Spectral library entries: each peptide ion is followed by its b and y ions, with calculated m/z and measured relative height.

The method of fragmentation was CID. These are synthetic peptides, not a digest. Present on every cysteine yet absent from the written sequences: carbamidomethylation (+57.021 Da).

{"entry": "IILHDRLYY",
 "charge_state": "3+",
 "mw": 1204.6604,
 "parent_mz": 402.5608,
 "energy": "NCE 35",
 "mz_values": [182.081, 227.175, 239.163, 345.145, 374.727, 431.269, 433.711, 490.253, 512.801, 546.795, 729.357],
 "intensity_values": [100, 100, 20, 20, 30, 60, 90, 999, 280, 609, 40],
 "ann": ["y1", "b2", "b4 2+", "y2", "b6 2+", "b7 2+", "y6 2+", "y7 2+", "b8 2+", "y8 2+", "y5"]}

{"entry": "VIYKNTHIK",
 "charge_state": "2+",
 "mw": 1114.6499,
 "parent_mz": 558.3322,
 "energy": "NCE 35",
 "mz_values": [213.160, 260.197, 370.724, 376.223, 397.256, 428.737, 452.256, 485.279, 498.303, 504.318, 508.798, 612.346, 618.361, 719.409, 740.441, 856.468, 903.505, 969.552, 1016.589],
 "intensity_values": [92, 105, 39, 66, 13, 210, 999, 197, 92, 158, 368, 342, 39, 53, 210, 210, 644, 223, 13],
 "ann": ["b2", "y2", "y6 2+", "b3", "y3", "b7 2+", "y7 2+", "b8 2+", "y4", "b4", "y8 2+", "y5", "b5", "b6", "y6", "b7", "y7", "b8", "y8"]}

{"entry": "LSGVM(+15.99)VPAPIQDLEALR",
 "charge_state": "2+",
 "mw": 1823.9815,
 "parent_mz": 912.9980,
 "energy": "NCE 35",
 "mz_values": [504.249, 601.367, 603.317, 611.843, 716.394, 734.895, 771.407, 812.940, 844.452, 981.544, 1054.589, 1125.626, 1222.679, 1224.629, 1321.747, 1468.783, 1650.877],
 "intensity_values": [30, 20, 150, 30, 20, 30, 50, 20, 50, 20, 140, 30, 999, 30, 80, 40, 20],
 "ann": ["b5", "y5", "b6", "y11 2+", "y6", "y13 2+", "b8", "y15 2+", "y7", "b10", "y9", "y10", "y11", "b12", "y12", "y13", "b16"]}

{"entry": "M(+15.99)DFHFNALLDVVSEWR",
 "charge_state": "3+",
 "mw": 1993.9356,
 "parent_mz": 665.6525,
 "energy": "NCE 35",
 "mz_values": [263.070, 361.198, 388.208, 440.176, 445.722, 490.241, 496.718, 502.264, 547.197, 553.260, 558.806, 577.273, 594.325, 610.774, 651.346, 676.341, 709.842, 753.358, 775.410, 808.308, 817.880, 866.944, 879.345, 890.437, 910.919, 924.457, 992.429, 1003.521, 1105.514, 1220.541, 1319.609],
 "intensity_values": [10, 330, 20, 30, 20, 460, 230, 90, 40, 390, 60, 869, 40, 879, 300, 999, 939, 619, 140, 20, 260, 20, 90, 410, 250, 10, 190, 90, 60, 80, 10],
 "ann": ["b2", "y2", "y6 2+", "b7 2+", "y7 2+", "y3", "b8 2+", "y8 2+", "b4", "b9 2+", "y9 2+", "y4", "y10 2+", "b10 2+", "y11 2+", "y5", "b12 2+", "b13 2+", "y6", "b6", "b14 2+", "y14 2+", "b7", "y7", "b15 2+", "y15 2+", "b8", "y8", "b9", "b10", "b11"]}

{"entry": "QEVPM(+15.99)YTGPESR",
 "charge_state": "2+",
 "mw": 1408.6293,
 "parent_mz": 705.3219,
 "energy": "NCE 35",
 "mz_values": [258.108, 262.151, 357.177, 488.246, 527.237, 545.268, 576.771, 641.293, 646.315, 764.328, 809.379, 865.376, 956.414, 1053.467, 1148.493, 1152.535],
 "intensity_values": [50, 30, 150, 40, 999, 170, 130, 10, 100, 20, 80, 20, 20, 569, 10, 60],
 "ann": ["b2", "y2", "b3", "y4", "y9 2+", "y5", "y10 2+", "y11 2+", "y6", "b6", "y7", "b7", "y8", "y9", "b10", "y10"]}

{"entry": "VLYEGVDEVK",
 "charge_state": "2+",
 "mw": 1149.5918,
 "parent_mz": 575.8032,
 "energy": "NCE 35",
 "mz_values": [213.160, 246.181, 375.224, 376.223, 469.727, 490.251, 505.266, 526.269, 562.287, 589.319, 646.341, 661.356, 775.383, 776.383, 905.425, 938.447, 1004.494, 1051.531],
 "intensity_values": [240, 30, 20, 70, 300, 90, 120, 50, 30, 40, 300, 50, 230, 90, 40, 999, 60, 30],
 "ann": ["b2", "y2", "y3", "b3", "y8 2+", "y4", "b4", "y9 2+", "b5", "y5", "y6", "b6", "y7", "b7", "b8", "y8", "b9", "y9"]}

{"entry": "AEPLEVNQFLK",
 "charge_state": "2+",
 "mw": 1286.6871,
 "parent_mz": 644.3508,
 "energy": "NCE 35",
 "mz_values": [407.265, 535.324, 540.266, 544.311, 649.367, 748.435, 877.478, 881.436, 1028.505, 1087.615, 1141.589],
 "intensity_values": [20, 20, 20, 999, 10, 40, 40, 10, 10, 40, 20],
 "ann": ["y3", "y4", "b5", "y9 2+", "y5", "y6", "y7", "b8", "b9", "y9", "b10"]}

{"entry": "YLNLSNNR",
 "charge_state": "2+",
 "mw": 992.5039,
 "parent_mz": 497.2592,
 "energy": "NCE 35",
 "mz_values": [277.155, 289.162, 359.186, 391.198, 403.205, 415.728, 490.237, 504.282, 591.314, 603.321, 717.364, 830.448],
 "intensity_values": [270, 20, 50, 260, 100, 40, 420, 50, 40, 230, 999, 40],
 "ann": ["b2", "y2", "y6 2+", "b3", "y3", "y7 2+", "y4", "b4", "b5", "y5", "y6", "y7"]}

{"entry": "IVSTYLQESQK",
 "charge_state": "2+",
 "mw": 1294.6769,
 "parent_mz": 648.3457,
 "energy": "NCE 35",
 "mz_values": [213.160, 275.171, 300.192, 362.203, 401.239, 448.230, 491.246, 498.753, 542.269, 564.303, 591.804, 619.305, 677.387, 732.389, 805.445, 895.452, 934.488, 996.500, 1021.520, 1083.532, 1149.579, 1182.600],
 "intensity_values": [150, 20, 60, 120, 40, 30, 220, 40, 270, 170, 30, 280, 80, 460, 90, 200, 90, 140, 40, 999, 60, 20],
 "ann": ["b2", "y2", "b3", "y3", "b4", "y7 2+", "y4", "y8 2+", "y9 2+", "b5", "y10 2+", "y5", "b6", "y6", "b7", "y7", "b8", "y8", "b9", "y9", "b10", "y10"]}